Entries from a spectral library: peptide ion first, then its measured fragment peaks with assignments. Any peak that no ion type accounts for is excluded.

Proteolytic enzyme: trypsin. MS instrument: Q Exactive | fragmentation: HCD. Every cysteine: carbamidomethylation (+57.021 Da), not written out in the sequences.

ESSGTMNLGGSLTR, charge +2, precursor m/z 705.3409
102.056		8 = a1
104.053		6 = imm M
159.076		5 = GT internal
175.119		14 = y1
189.087		8 = a2
199.071		9 = b2-H2O
276.167		5 = y2
286.103		8 = b3-H2O
389.247		4 = y3
444.172		19 = b5-H2O
476.291		5 = y4
533.306		15 = y5
590.326		100 = y6
703.410		40 = y7
800.429		7 = y8-NH3
802.340		6 = b8-H2O
817.453		79 = y8
931.456		6 = y9-NH3
948.491		51 = y9
1049.536		16 = y10
1106.559		18 = y11
1193.582		11 = y12
Confidence: secure

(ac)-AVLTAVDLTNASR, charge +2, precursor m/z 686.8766
173.092		6 = TA internal
175.119		12 = y1
185.129		5 = a2
187.144		4 = LT-CO internal
197.129		10 = LT-H2O internal
213.123		99 = b2
213.161		5 = VL internal
215.139		11 = LT internal
262.151		8 = y2
296.197		15 = VLT-H2O internal
298.212		12 = a3
314.208		6 = VLT internal
326.208		41 = b3
333.189		6 = y3
387.188		3 = TAVD internal
409.245		72 = b4-H2O
427.255		19 = b4
430.205		4 = y4-NH3
447.232		18 = y4
480.282		51 = b5-H2O
498.295		6 = b5
548.279		30 = y5
644.339		3 = y6-NH3
661.363		55 = y6
758.380		4 = y7-H2O
759.368		5 = y7-NH3
776.390		88 = y7
875.458		88 = y8
946.495		78 = y9
1029.534		6 = y10-H2O
1047.543		100 = y10
1160.627		17 = y11
Confidence: secure

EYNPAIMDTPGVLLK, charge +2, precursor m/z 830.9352
102.055		11 = a1
136.076		27 = imm Y
141.102		16 = PA-CO internal
147.113		17 = y1
169.097		54 = PA internal
212.102		25 = NP internal
254.149		13 = PGV internal
260.197		13 = y2
265.117		58 = a2
275.103		22 = b2-H2O
278.112		11 = YN internal
282.181		24 = PAI internal
283.139		28 = NPA internal
293.113		30 = b2
367.237		12 = PGVL internal
373.282		21 = y3
389.146		49 = b3-H2O
407.155		16 = b3
486.200		21 = b4-H2O
575.245		22 = b5
626.422		58 = y6
627.862		20 = y12^2+
727.471		34 = y7
842.499		43 = y8
973.539		100 = y9
1086.613		49 = y10
1157.658		22 = y11
1254.719		65 = y12
Confidence: secure